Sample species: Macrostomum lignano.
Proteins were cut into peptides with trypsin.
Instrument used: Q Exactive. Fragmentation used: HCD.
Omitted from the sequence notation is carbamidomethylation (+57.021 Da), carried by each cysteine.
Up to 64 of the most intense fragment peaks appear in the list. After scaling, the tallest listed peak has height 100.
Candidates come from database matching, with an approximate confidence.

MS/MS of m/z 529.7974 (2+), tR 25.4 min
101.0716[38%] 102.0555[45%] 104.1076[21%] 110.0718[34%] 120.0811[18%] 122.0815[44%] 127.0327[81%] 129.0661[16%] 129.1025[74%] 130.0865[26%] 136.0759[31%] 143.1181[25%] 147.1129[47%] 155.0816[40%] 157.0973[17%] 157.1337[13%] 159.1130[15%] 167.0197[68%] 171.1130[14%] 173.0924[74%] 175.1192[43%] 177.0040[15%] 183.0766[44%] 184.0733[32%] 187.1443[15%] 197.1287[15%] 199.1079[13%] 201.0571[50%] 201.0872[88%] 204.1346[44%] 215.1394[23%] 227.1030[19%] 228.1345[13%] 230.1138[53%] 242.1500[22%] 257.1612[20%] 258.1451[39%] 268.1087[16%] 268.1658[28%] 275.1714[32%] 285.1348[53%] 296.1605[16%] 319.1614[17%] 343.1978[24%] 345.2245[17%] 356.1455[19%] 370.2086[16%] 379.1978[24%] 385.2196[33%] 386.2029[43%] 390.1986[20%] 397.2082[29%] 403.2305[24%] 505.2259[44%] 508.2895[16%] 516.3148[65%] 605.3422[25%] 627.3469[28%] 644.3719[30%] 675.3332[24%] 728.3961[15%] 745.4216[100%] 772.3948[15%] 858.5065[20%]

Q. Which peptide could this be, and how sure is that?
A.
1) EAITQLQQK (99%)

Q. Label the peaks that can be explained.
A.
  147.1129 y1
  275.1714 y2
  403.2305 y3
  516.3148 y4
  644.3719 y5
  745.4216 y6
  858.5065 y7
  201.0872 b2
  129.1025 y1-H2O
  130.0865 y1-NH3
  257.1612 y2-H2O
  258.1451 y2-NH3
  385.2196 y3-H2O
  386.2029 y3-NH3
  627.3469 y5-NH3
  728.3961 y6-NH3
  183.0766 b2-H2O
  296.1605 b3-H2O
  397.2082 b4-H2O
  102.0555 a1
  173.0924 a2
  343.1978 int ITQ
  370.2086 int QLQ
  101.0716 Q immonium

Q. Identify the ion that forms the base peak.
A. m/z 745.4216 is y6: the last 6 residues (TQLQQK), charge 1+.

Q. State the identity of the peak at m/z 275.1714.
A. m/z 275.1714 is assigned as y2, that is, the last 2 residues (QK), charge 1+.

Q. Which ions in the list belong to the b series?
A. b2.